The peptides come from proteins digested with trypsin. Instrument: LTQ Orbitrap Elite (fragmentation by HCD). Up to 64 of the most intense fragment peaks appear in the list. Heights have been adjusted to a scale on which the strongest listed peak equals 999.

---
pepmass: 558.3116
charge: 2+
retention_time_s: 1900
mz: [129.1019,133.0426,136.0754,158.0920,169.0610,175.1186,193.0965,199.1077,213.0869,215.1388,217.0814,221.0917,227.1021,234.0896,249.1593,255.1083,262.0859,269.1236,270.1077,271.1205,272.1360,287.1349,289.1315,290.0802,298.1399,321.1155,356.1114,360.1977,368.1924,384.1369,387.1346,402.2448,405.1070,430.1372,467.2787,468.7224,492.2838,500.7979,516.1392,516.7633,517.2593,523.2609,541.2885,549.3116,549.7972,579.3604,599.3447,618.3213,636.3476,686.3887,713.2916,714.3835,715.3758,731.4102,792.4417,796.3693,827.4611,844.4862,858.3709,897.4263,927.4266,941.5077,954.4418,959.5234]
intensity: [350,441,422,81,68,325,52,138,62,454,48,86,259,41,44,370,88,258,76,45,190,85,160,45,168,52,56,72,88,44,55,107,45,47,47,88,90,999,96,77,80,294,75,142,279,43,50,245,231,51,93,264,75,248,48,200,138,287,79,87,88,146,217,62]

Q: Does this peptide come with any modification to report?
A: No reportable modification.

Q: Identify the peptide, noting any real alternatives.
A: DRIISEINR (99%)

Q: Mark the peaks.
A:
mz,ion
175.1186,y(1)+
402.2448,y(3)+
618.3213,y(5)+
731.4102,y(6)+
844.4862,y(7)+
500.7979,y(8)++
272.1360,b(2)+
714.3835,b(6)+
827.4611,b(7)+
941.5077,b(8)+
158.0920,y(1)-NH3+
492.2838,y(8)-NH3++
255.1083,b(2)-NH3+
368.1924,b(3)-NH3+
549.3116,p-H2O++
549.7972,p-NH3++
217.0814,SE internal
Probably mixed in: YGTC(cam)IYQGR/2 at m/z 559.26, with b(2)+ 221.0917, y(3)+ 360.1977, y(4)+ 523.2609, y(5)+ 636.3476, y(7)+ 897.4263, y(8)+ 954.4418